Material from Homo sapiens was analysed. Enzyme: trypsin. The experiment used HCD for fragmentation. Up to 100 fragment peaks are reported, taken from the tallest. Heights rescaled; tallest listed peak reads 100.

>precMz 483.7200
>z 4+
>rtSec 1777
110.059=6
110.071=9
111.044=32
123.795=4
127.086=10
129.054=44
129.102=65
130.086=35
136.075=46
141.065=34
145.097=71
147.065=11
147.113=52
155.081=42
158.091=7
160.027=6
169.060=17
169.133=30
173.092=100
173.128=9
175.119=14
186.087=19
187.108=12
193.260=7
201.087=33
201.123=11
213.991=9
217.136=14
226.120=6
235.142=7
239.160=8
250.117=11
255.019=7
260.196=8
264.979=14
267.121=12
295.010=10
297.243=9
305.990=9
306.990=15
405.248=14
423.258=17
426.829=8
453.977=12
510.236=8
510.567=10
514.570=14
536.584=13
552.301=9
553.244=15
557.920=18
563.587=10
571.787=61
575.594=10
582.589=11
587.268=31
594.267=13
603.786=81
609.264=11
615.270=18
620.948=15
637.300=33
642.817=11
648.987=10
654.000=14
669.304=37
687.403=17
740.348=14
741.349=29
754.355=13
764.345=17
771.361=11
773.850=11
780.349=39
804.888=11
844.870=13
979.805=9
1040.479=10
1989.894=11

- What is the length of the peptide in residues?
  A total of 16 residues.

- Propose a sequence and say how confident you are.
  ATAEEM(+15.99)TKYHSDEYIK 0.99

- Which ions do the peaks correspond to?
  y1 at 147.113; y2 at 260.196; y3 at 423.258; y4 at 552.301; y6 at 754.355; y12++ at 780.349; y13++ at 844.870; y13+++ at 563.587; y14+++ at 587.268; y15+++ at 620.948; b2 at 173.092; y1-H2O at 129.102; y1-NH3 at 130.086; y3-H2O at 405.248; b2-H2O at 155.081; b3-H2O at 226.120; a2 at 145.097; imm. H at 110.071; imm. Y at 136.075

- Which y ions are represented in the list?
  y1, y2, y3, y4, y6, y12, y13, y14 and y15.

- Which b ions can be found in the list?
  b2.